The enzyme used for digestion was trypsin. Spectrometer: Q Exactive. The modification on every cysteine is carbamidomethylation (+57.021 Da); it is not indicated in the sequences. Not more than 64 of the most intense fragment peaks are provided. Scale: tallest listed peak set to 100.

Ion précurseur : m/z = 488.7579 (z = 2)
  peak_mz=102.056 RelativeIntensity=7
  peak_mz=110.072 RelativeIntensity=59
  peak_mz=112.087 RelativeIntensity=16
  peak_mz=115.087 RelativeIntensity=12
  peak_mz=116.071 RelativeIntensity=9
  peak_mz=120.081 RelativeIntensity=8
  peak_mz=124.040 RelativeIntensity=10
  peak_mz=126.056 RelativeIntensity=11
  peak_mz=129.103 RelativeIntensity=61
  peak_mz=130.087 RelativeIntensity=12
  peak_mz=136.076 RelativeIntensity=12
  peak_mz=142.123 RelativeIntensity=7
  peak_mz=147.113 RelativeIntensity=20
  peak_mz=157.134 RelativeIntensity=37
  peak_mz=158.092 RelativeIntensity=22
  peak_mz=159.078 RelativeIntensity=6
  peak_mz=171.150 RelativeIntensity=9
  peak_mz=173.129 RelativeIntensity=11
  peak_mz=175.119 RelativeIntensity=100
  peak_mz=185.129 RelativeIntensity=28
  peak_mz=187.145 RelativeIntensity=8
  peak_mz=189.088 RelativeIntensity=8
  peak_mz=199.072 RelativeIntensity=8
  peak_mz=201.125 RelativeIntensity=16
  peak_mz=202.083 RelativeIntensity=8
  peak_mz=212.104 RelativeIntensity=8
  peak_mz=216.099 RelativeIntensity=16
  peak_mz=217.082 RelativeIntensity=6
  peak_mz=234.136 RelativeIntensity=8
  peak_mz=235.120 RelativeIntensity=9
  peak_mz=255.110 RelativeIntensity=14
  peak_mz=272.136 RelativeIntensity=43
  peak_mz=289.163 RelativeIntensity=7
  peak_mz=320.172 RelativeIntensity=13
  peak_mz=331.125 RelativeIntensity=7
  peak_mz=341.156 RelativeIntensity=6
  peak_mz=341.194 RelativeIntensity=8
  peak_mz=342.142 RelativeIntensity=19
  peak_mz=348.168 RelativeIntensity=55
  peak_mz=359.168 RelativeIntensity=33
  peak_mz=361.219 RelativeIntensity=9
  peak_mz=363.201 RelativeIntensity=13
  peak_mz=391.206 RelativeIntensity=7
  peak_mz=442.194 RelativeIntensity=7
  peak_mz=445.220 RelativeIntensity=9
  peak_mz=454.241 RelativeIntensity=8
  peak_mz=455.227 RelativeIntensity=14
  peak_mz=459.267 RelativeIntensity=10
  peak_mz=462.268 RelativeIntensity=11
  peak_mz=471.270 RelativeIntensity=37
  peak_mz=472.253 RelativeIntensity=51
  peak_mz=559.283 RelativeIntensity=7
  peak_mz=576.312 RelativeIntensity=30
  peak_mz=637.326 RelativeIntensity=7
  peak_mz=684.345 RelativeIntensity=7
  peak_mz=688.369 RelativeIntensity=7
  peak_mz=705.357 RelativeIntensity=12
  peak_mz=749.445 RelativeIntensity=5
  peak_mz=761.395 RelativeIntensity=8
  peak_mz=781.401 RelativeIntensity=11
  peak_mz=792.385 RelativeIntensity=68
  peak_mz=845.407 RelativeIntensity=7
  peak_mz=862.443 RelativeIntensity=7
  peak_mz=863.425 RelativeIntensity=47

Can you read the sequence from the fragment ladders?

The precursor m/z of 488.7579 at charge 2+ translates to a neutral mass of 975.501 Da.

Here is the y series, read from the C-terminus and starting from water plus a proton (19.018):
y1 175.119: +156.101 = R
y3 363.201: +188.082 = a gap that fits S + T (order open)
y4 462.268: +99.067 = V
y5 576.312: +114.044 = N
y6 705.357: +129.045 = E
y7 792.385: +87.028 = S
y8 863.425: +71.040 = A
Last y -> MH+ (whole peptide): 113.08 = L/I

Putting the steps together: LASENV[gap 188.082]R. This is not a full sequence. Mass does not tell L from I, so L stands for either.

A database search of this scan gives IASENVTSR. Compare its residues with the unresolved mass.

The gap of 188.082 is TS, calculated 188.080.
Peptide mass: 975.499 Da (calculated).

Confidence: secure, 99%
Explained peaks: 175.119 -> y1 | 363.201 -> y3 | 462.268 -> y4 | 576.312 -> y5 | 705.357 -> y6 | 792.385 -> y7 | 863.425 -> y8 | 185.129 -> b2 | 158.092 -> y1-NH3 | 559.283 -> y5-NH3 | 845.407 -> y8-H2O | 157.134 -> a2 | 331.125 -> int. SEN | 102.056 -> imm E | 112.087 -> imm R-NH3